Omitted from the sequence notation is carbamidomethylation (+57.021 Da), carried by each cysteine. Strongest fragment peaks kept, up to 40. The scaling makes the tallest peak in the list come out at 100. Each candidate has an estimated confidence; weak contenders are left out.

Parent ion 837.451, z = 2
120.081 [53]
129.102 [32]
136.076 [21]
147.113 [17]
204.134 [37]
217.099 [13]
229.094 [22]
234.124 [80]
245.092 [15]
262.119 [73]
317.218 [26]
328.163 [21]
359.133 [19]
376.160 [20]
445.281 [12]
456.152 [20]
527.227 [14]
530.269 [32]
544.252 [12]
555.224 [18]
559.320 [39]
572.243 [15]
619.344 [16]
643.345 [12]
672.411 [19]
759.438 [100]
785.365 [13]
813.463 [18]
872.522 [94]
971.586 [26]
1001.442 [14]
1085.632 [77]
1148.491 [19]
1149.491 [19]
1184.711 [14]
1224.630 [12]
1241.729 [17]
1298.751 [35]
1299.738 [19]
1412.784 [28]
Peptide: NFNGGVNVISLNQLGK 0.99
Molecular formula: C73H120N22O23
Calculated monoisotopic mass: 1672.8897 Da
Share of listed intensity explained: 78%
Bond coverage: 14 of 15
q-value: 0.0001
Protein's organism: Psylliodes chrysocephalus
Measured neutral mass: 1672.887 Da
Order taken from the database: N1-F2
Assigned peaks: 120.081 imm. F, 129.102 y1-H2O, 147.113 y1, 204.134 y2, 229.094 int NGG, 234.124 a2, 245.092 b2-NH3, 262.119 b2, 317.218 y3, 328.163 int NGGV, 359.133 b3-NH3, 376.160 b3, 445.281 y4, 559.320 y5, 572.243 b6-NH3, 672.411 y6, 759.438 y7, 785.365 b8-NH3, 872.522 y8, 971.586 y9, 1085.632 y10, 1184.711 y11, 1241.729 y12, 1298.751 y13, 1412.784 y14

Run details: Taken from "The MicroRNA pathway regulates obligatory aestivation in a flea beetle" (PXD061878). Species of origin: Psylliodes chrysocephalus. Sample details: material: whole body, adult females (pool of 4). The peptides result from digestion with trypsin. The instrument in this experiment was Q Exactive; ions were fragmented by HCD.